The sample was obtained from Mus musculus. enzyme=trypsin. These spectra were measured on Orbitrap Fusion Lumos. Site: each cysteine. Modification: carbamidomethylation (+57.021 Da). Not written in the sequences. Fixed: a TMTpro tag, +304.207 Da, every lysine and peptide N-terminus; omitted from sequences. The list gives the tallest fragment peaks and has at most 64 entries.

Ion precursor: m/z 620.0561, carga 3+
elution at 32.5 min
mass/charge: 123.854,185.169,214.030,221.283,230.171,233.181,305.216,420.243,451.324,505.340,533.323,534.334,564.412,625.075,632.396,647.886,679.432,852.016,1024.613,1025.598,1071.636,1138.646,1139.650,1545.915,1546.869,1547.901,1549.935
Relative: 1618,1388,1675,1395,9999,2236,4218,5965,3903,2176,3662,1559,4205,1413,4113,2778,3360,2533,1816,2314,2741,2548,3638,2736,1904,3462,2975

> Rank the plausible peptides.
DLVKDDIK
Probability correct: 0.99

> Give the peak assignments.
| m/z | ion |
|---|---|
| 420.243 | b1 |
| 305.216 | cleaved tag |
| 564.412 | y2 |
| 632.396 | b3 |
| 451.324 | y1 |
| 533.323 | b2 |
| 679.432 | y3 |
| 647.886 | b6^2 |
| 505.340 | a2 |

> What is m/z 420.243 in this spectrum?
The ion b1 accounts for m/z 420.243: the first residue (D), charge 1+.

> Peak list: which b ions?
b1, b2, b3 and b6.

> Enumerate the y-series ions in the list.
y1, y2 and y3.

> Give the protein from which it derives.
Pyruvate dehydrogenase protein X component, mitochondrial (Pdhx, Q8BKZ9), residues 318 to 325.